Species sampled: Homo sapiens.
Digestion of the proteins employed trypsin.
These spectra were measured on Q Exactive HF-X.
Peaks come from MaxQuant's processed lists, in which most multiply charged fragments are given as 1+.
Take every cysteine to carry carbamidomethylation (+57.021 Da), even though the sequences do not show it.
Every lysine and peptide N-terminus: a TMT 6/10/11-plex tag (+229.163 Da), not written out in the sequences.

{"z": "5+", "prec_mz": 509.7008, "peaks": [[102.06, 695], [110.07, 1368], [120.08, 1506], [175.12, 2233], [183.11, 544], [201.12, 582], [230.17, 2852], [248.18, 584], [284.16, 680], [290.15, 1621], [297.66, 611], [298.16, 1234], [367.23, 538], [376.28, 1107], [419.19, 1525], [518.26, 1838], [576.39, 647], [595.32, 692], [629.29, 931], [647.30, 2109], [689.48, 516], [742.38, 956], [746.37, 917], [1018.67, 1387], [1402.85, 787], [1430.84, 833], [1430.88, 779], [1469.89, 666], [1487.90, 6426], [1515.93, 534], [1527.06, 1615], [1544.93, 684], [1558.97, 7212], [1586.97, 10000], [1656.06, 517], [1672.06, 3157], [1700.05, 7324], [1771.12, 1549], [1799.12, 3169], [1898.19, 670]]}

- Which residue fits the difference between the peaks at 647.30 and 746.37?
  The match is valine (V): gap 99.07, residue mass 99.07.

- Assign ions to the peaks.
  102.06: imm E | 110.07: imm H | 120.08: imm F | 175.12: y1 | 230.17: tag ion | 290.15: y2 | 367.23: b1 | 419.19: y3 | 518.26: y4 | 629.29: y5-H2O | 647.30: y5 | 746.37: y6 | 1430.88: b6 | 1469.89: b7-H2O | 1487.90: b7 | 1558.97: a8 | 1586.97: b8 | 1672.06: a9 | 1700.05: b9 | 1771.12: a10 | 1799.12: b10 | 1898.19: b11

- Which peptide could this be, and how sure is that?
  HSFDKKGVIVVEVEDR
Match confidence: near certain, 99%

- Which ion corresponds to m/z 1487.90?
  m/z 1487.90: b7, the first 7 residues (HSFDKKG), charge 1+.

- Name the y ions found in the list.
  y1, y2, y3, y4, y5 and y6.

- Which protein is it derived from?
  Translational activator of cytochrome c oxidase 1 (TACO1, Q9BSH4), residues 181 to 196.